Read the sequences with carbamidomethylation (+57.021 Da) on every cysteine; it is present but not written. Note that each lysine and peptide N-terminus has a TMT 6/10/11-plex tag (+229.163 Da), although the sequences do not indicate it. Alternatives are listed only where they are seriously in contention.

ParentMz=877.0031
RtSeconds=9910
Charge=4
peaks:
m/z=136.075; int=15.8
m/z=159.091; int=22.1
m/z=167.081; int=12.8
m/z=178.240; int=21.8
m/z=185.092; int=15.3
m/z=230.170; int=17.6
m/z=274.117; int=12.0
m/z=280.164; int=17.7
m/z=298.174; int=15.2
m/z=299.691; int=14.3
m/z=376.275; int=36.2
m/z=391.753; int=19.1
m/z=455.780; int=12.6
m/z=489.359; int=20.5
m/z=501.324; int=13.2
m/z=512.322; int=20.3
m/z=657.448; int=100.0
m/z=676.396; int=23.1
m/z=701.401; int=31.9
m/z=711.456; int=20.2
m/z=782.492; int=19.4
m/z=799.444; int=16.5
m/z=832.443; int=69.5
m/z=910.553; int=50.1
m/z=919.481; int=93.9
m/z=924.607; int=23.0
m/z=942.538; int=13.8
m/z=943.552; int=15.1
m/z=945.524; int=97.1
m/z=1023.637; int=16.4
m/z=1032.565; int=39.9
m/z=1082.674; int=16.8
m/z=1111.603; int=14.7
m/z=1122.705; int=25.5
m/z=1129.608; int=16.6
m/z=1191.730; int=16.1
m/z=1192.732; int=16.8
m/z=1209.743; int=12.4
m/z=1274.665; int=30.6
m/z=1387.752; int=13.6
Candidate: GLTPLAQIVSWSQVGVEPSIMGTGPIPAIK
Assignment confidence: strong, 90%
Calculated monoisotopic mass: 3503.9831 Da
Intensity explained: 43%
Source protein: Acetyl-CoA acetyltransferase 2 (HMGCLL1, A0ABI7Z4M2)
Ion assignments:
W immonium 159.09
whole tag 230.17
internal PSI-H2O 280.16
internal PSI 298.17
y1+ 376.28
y2+ 489.36
b3+ 501.32
y4+ 657.45
b5+ 711.46
b6+ 782.49
b7+ 910.55
y7+ 924.61
b8+ 1023.64
y9+ 1082.67
b9+ 1122.71
b10-H2O+ 1191.73
b10-H2O+ M+1 1192.73
b10+ 1209.74

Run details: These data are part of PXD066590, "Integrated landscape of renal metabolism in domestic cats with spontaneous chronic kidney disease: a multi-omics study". Taxonomy: Felis catus. Recorded for this sample: material: kidney cortex. Digestion enzyme: trypsin. These spectra were measured on Orbitrap Fusion Lumos.